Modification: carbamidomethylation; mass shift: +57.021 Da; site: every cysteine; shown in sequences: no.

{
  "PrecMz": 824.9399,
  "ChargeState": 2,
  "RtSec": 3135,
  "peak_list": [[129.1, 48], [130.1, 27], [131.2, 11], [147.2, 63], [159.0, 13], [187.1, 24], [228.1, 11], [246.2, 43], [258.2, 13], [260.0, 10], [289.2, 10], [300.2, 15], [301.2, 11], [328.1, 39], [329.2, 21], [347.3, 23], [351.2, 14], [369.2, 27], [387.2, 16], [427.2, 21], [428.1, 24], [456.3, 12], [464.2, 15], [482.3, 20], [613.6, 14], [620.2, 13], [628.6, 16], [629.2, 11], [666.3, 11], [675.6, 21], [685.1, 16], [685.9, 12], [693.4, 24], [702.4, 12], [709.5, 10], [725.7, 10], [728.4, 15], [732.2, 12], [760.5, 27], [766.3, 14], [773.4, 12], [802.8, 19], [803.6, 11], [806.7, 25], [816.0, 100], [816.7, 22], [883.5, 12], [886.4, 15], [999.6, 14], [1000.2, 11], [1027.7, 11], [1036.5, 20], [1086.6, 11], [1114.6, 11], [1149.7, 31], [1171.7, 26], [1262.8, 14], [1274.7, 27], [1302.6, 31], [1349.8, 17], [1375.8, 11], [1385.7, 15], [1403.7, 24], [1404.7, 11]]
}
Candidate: EGLSILNRGSSGMTVK
Estimated confidence: 0.99
Also possible: none in contention
PTMs: none
Calculated monoisotopic mass: 1647.8614 Da
Precursor mass error: +2.3 ppm
Explained intensity: 61%
Termini: one end was not made by the enzyme
Explained peaks: precursor-H2O 2+ at 816.0 | y1 at 147.2 | y1-H2O at 129.1 | y2 at 246.2 | y11 at 1149.7 | b13 at 1302.6 | b4-H2O at 369.2 | a13 at 1274.7 | y15 2+ at 760.5 | b12 at 1171.7 | b14 at 1403.7 | b2 at 187.1 | y3 at 347.3 | y13 2+ at 675.6 | y10 at 1036.5 | b5-H2O at 482.3 | y13 at 1349.8 | b4 at 387.2 | b3 at 300.2 | b14-H2O at 1385.7 | y12 at 1262.8 | a10 at 999.6 | y8 at 766.3 | a2 at 159.0 | b14 2+ at 702.4 | b8 at 883.5 | y14 2+ at 732.2 | b11 at 1114.6 | a14 at 1375.8 | y2-H2O at 228.1 | b14 isotope at 1404.7 | b10 at 1027.7 | b7-H2O or y7 at 709.5

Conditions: Organism(s): Sus scrofa domesticus. Sample conditions: strain: Duroc; material: seminal plasma extracellular vesicles; method: nano-LC C18, Orbitrap Fusion Lumos, positive mode, data-dependent acquisition. Proteolysis: trypsin. Peptides were fragmented with HCD. Low-resolution MS/MS; allow 0.5 m/z on fragment masses.